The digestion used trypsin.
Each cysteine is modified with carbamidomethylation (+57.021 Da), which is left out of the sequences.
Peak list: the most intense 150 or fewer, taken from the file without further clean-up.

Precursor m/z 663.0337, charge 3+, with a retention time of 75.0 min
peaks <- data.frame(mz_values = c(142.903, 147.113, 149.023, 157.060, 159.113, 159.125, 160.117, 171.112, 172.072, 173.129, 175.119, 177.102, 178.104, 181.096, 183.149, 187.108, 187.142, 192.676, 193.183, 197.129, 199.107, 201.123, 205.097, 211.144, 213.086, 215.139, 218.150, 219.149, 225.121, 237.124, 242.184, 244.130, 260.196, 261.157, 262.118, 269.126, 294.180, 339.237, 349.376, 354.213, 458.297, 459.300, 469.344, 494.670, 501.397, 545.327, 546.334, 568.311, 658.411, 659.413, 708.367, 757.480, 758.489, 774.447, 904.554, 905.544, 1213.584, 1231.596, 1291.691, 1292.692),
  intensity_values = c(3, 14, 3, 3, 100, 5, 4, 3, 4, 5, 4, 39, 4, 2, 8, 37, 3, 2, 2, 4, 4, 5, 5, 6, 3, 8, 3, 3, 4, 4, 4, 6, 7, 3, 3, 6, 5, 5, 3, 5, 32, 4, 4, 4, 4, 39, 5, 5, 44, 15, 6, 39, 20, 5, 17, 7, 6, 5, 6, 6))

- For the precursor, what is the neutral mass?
  Neutral mass: 1986.079 Da; formula: (m/z − 1.00728) × 3.

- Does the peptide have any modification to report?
  No, there is none to report.

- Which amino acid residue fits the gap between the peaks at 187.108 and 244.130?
  With a residue mass of 57.021, glycine (G) matches the gap of 57.022.

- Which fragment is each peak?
  159.11: a2, 658.41: y6, 545.33: y5, 757.48: y7, 187.11: b2, 458.30: y4, 758.49: y7 M+1, 904.55: y8, 659.41: y6 M+1, 147.11: y1, 215.14: TL internal, 183.15: PI-CO internal, 260.20: y2, 1291.69: y12, 1213.58: b12-NH3, 211.14: PI internal, 1292.69: y12 M+1, 269.13: GNP internal, 244.13: b3, 201.12: LS internal, 173.13: LS-CO internal, 546.33: y5 M+1, 568.31: b6, 339.24: PIK internal, 172.07: GN internal, 459.30: y4 M+1, 160.12: a2 M+1, 242.18: y2-H2O, 197.13: TL-H2O internal, 199.11: PT internal, 171.11: PT-CO internal, 181.10: PT-H2O internal

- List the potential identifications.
  SVGNPIKGDNTFVLSPTLK (confident)

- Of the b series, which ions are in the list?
  b2, b3 and b6.